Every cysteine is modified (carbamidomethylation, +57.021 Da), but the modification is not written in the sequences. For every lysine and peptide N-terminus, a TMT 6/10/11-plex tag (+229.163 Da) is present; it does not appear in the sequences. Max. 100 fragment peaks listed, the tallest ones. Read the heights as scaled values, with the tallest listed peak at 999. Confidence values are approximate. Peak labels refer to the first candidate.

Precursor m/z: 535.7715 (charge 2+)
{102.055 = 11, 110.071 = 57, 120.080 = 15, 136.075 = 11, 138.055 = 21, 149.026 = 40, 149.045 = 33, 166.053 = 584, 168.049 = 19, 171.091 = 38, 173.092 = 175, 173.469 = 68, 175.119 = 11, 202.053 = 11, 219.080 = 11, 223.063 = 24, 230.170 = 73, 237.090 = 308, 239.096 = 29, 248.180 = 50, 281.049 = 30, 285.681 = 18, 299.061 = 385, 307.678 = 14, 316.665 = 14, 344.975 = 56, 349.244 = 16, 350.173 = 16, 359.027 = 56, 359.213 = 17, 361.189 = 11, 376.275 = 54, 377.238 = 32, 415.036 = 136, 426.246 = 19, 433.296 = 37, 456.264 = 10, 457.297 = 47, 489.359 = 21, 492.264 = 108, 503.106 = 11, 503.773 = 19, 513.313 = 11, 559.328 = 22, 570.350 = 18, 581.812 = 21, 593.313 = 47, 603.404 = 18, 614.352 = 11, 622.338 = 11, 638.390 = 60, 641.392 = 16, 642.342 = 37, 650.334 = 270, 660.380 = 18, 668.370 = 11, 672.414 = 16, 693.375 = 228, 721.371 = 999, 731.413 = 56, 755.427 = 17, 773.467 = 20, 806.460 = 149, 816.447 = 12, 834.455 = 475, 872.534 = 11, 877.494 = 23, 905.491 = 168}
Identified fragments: 166.053 y1 | 237.090 y2 | 350.173 y3 | 377.238 b1 | 492.264 b2 | 593.313 b3 | 650.334 b4 | 721.371 b5 | 834.455 b6 | 905.491 b7 | 102.055 y1-64 | 173.092 y2-64 | 219.080 y2-18 | 816.447 b6-18 | 349.244 a1 | 622.338 a4 | 693.375 a5 | 806.460 a6 | 877.494 a7 | 503.773 precursor-64(2+) | 120.080 imm F | 230.170 cleaved tag
Assignment: FDTGALAM[+15.9949]
Confidence: 99%
Other candidates: none found
Modifications: oxidation on M8
Molecular formula: C44[13C]4H76N9[15N]O15S
Mass error: -3.0 ppm
Cleavage: one end was not made by the enzyme
Residues whose order the peaks leave open: none

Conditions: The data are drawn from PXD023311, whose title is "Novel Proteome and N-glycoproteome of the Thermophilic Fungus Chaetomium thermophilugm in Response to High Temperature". Organism(s): Thermochaetoides thermophila. The sample: strain: CGMCC 3.17990; material: mycelium; medium: CCM medium; time: 3 days growth; temperature: 30, 50 and 55 °C mixed in one TMT set; fraction: 1. Protein digestion was performed with trypsin. Instrument = Q Exactive Plus; fragmentation = HCD.